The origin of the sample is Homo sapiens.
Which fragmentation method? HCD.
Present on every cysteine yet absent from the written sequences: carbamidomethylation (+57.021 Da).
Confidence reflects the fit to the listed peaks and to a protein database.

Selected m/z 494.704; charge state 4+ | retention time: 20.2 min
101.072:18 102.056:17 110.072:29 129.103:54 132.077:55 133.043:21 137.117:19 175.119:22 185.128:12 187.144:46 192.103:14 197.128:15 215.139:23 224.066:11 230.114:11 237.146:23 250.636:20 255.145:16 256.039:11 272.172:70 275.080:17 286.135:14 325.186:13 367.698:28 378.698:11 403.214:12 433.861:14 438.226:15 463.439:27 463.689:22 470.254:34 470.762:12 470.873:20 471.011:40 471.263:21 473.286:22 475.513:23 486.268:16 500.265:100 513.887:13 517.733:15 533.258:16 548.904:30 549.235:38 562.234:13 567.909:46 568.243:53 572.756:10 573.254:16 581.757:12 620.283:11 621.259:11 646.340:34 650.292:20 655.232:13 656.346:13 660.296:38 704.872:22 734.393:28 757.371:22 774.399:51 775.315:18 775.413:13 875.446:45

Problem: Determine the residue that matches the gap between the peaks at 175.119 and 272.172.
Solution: Gap: 97.053 | Match: proline (P) | Residue mass: 97.053

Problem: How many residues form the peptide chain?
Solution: A total of 16 residues.

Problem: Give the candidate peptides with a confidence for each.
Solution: NCGSEEHQMKDCPMPR (confidence 0.99)

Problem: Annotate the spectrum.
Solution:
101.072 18 imm. Q
102.056 17 imm. E
110.072 29 imm. H
129.103 54 unassigned
132.077 55 unassigned
133.043 21 imm. C(cam)
137.117 19 unassigned
175.119 22 y1
185.128 12 unassigned
187.144 46 unassigned
192.103 14 unassigned
197.128 15 unassigned
215.139 23 unassigned
224.066 11 unassigned
230.114 11 unassigned
237.146 23 unassigned
250.636 20 y4^2
255.145 16 y2-17
256.039 11 unassigned
272.172 70 y2
275.080 17 b2
286.135 14 unassigned
325.186 13 unassigned
367.698 28 unassigned
378.698 11 unassigned
403.214 12 y3
433.861 14 y10^3
438.226 15 unassigned
463.439 27 unassigned
463.689 22 unassigned
470.254 34 unassigned
470.762 12 unassigned
470.873 20 unassigned
471.011 40 unassigned
471.263 21 unassigned
473.286 22 unassigned
475.513 23 unassigned
486.268 16 unassigned
500.265 100 y4
513.887 13 unassigned
517.733 15 y8^2
533.258 16 unassigned
548.904 30 y13^3
549.235 38 y13^3 isotope
562.234 13 unassigned
567.909 46 y14^3
568.243 53 y14^3 isotope
572.756 10 y9-18^2
573.254 16 y9-17^2
581.757 12 y9^2
620.283 11 unassigned
621.259 11 y15^3
646.340 34 unassigned
650.292 20 y10^2
655.232 13 unassigned
656.346 13 unassigned
660.296 38 y5
704.872 22 unassigned
734.393 28 unassigned
757.371 22 unassigned
774.399 51 unassigned
775.315 18 y6
775.413 13 unassigned
875.446 45 unassigned

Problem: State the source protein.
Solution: Zinc finger CCHC domain-containing protein 8 (ZCCHC8, Q6NZY4), residues 231 to 246.

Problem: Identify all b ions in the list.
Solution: b2.

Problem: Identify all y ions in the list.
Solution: y1, y2, y3, y4, y5, y6, y8, y9, y10, y13, y14 and y15.

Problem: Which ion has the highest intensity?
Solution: The peak at m/z 500.265 is y4: the last 4 residues (PMPR), charge 1+.